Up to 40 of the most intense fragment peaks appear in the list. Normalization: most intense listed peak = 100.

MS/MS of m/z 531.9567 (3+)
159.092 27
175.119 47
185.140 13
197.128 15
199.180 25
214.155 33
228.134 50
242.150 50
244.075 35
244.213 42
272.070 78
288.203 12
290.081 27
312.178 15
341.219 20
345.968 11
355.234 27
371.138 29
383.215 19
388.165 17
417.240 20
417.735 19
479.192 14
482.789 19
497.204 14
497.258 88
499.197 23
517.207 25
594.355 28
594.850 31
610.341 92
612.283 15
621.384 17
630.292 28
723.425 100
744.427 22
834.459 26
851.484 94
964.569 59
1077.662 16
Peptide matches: {"EC[+57.0215]VQIIQLLNAHR": "99%"}
Intensity explained: 78%; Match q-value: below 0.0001; Protein: Mucin-2, putative (EHI_173410, C4M6H8); Residues the ladder does not order: E1-C2, V3-Q4
Peak labels:
175.12: y1
214.16: internal QI-CO
228.13: internal VQ
242.15: internal QI
272.07: b2-H2O
290.08: b2
312.18: y2
341.22: internal VQI
355.23: internal QII
371.14: b3-H2O
383.22: y3
388.17: internal C[+57.0215]VQ
417.74: y7-NH3^2
482.79: y8^2
497.26: y4
499.20: b4-H2O
517.21: b4
594.85: y10-NH3^2
610.34: y5
612.28: b5-H2O
630.29: b5
723.43: y6
834.46: y7-NH3
851.48: y7
964.57: y8
1077.66: y9

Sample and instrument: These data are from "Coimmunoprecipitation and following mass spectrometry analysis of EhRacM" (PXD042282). Sample organism: Entamoeba histolytica HM-1:IMSS. Recorded for this sample: strain: HM-1:IMSS; material: trophozoites; genotype: HA-EhRacM overexpression; treatment: DSP crosslinking; medium: BIS medium; extract: anti-HA co-immunoprecipitation eluate. Protease: trypsin. Spectrometer: Orbitrap Fusion Lumos.